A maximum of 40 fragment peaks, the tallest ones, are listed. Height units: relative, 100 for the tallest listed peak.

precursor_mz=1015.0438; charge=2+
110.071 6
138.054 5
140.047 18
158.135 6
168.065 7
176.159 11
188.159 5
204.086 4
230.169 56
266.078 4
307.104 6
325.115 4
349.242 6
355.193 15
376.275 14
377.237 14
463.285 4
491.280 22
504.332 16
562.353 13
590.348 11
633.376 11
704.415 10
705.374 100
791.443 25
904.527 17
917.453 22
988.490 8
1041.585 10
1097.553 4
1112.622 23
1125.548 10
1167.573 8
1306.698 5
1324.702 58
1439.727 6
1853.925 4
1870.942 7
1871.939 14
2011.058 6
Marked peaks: 110.071 (immonium H), 230.169 (whole tag), 349.242 (a1), 376.275 (y1), 377.237 (b1), 463.285 (a2), 491.280 (b2), 504.332 (y2), 562.353 (a3), 590.348 (b3), 633.376 (y3), 704.415 (y4), 705.374 (b4), 791.443 (y5), 904.527 (y6), 917.453 (b6), 988.490 (b7), 1041.585 (y7), 1097.553 (a8), 1112.622 (y8), 1125.548 (b8), 1306.698 (y10-H2O), 1324.702 (y10), 1439.727 (y11)
Call: (+229.16)-FNVDPDAHLSAEQK(+229.16)
Confidence: almost certain, 99%
Modifications: a TMT 6/10/11-plex tag on the N-terminus and a TMT 6/10/11-plex tag on K14
Formula: C84[13C]8H143N21[15N]2O28
Theoretical neutral mass: 2028.0682 Da
Precursor mass error: +2.4 ppm
Intensity explained: 79%
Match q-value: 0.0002
Protein match: Failed axon connections homolog (NEMVEDRAFT_v1g98829, A7RZI7)
Position in protein: 72-85
Precursor neutral mass: 2028.073 Da

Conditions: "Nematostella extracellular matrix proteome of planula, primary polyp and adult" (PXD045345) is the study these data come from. Origin (species): Nematostella vectensis. Experimental condition: material: decellularized mesoglea (extracellular matrix). Digestion protease: trypsin. Note that the instrument was Q Exactive.